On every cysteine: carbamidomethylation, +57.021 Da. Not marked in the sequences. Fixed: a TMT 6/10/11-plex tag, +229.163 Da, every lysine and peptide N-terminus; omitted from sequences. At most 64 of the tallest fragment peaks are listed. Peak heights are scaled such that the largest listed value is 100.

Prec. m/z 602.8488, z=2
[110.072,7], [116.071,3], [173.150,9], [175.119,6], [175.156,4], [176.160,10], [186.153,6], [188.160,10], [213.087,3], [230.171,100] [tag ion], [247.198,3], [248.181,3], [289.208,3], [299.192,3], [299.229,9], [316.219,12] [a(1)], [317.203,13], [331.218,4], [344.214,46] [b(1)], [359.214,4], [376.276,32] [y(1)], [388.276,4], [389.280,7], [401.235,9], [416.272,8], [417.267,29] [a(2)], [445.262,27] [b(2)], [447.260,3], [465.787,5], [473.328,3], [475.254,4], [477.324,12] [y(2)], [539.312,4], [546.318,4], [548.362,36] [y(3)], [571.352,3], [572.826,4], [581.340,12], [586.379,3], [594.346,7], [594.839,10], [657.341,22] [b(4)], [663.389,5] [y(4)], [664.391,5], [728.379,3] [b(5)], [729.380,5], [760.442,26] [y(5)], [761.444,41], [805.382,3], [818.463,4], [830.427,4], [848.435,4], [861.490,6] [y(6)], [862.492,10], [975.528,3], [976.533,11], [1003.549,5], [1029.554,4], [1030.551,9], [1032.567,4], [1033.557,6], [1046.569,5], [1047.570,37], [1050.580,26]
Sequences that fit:
1) NTPDATK, 99%
Modifications: only the fixed ones | Formula: C46[13C]8H91N11[15N]2O17 | Precursor error: -2.9 ppm | Share of listed intensity explained: 49% | Backbone bonds with an ion: 6 of 6 | Protein: Large ribosomal subunit protein P2A (RPP2A, P05319) | Protein positions: 15-21 | Residues whose order the peaks leave open: none

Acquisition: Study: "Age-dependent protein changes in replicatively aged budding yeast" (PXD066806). Organism: Saccharomyces cerevisiae. Recorded for this sample: strain: BY4743 (diploid); material: isolated nuclei. Peptides were generated by digestion with trypsin. The experiment used Q Exactive as its mass spectrometer.